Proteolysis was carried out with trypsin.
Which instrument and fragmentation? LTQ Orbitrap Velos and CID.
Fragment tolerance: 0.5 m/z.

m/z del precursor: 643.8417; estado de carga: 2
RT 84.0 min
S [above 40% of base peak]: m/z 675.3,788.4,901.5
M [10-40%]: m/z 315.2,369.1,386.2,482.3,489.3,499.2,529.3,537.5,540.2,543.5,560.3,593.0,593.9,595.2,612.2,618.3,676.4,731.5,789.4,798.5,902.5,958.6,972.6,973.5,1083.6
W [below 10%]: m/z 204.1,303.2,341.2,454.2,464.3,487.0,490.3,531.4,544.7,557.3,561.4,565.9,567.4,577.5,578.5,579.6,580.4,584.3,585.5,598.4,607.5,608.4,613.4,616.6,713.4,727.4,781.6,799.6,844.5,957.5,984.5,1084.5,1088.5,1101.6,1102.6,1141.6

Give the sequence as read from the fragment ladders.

The 2+ precursor at m/z 643.8417 corresponds to a neutral mass of 1285.669 Da.

y series, reading in from the C-terminus, initial value water plus a proton (19.018):
y2 204.1: +185.1 = a gap, perhaps A + N, or G + K/Q
y3 303.2: +99.1 = V
y4 489.3: +186.1 = W
y5 560.3: +71.0 = A
y6 675.3: +115.0 = D
y7 788.4: +113.1 = L/I
y8 901.5: +113.1 = L/I
y9 972.6: +71.1 = A
y10 1101.6: +129.0 = E
Whole peptide (MH+) minus the last y ion: 185.1 = a gap, perhaps A + N, or G + K/Q

Here is the b series, read from the N-terminus and starting from a proton (1.007):
b? 315.2: +314.2 = a gap, perhaps K/Q + W
b? 386.2: +71.0 = A
b? 499.2: +113.0 = L/I
b? 612.2: +113.0 = L/I
b? 727.4: +115.2 = D
b? 798.5: +71.1 = A
b? 984.5: +186.0 = W
b? 1083.6: +99.1 = V
Between the last b ion and the whole peptide (MH+ - H2O): 185.1 = a gap, perhaps A + N, or G + K/Q

From these steps alone: <gap 185.1>EALLDAWV<gap 185.1>. L stands for leucine or isoleucine, which have the same mass.

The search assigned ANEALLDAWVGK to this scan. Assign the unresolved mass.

- AN: calculated 185.080, observed 185.1
- GK: calculated 185.116, observed 185.1
Total: 1285.667 Da calculated, 1285.669 Da from the precursor.

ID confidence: confident, 99%
Fragment annotation: 204.1 is y2; 303.2 is y3; 489.3 is y4; 560.3 is y5; 675.3 is y6; 788.4 is y7; 901.5 is y8; 972.6 is y9; 487.0 is y9++; 1101.6 is y10; 315.2 is b3; 386.2 is b4; 499.2 is b5; 612.2 is b6; 727.4 is b7; 798.5 is b8; 984.5 is b9; 1083.6 is b10; 369.1 is b4-NH3; 482.3 is b5-NH3; 595.2 is b6-NH3; 584.3 is a6; 490.3 is y4 iso1; 561.4 is y5 iso1; 613.4 is b6 iso1; 676.4 is y6 iso1; 789.4 is y7 iso1; 799.6 is b8 iso1; 902.5 is y8 iso1; 973.5 is y9 iso1; 1084.5 is b10 iso1; 1102.6 is y10 iso1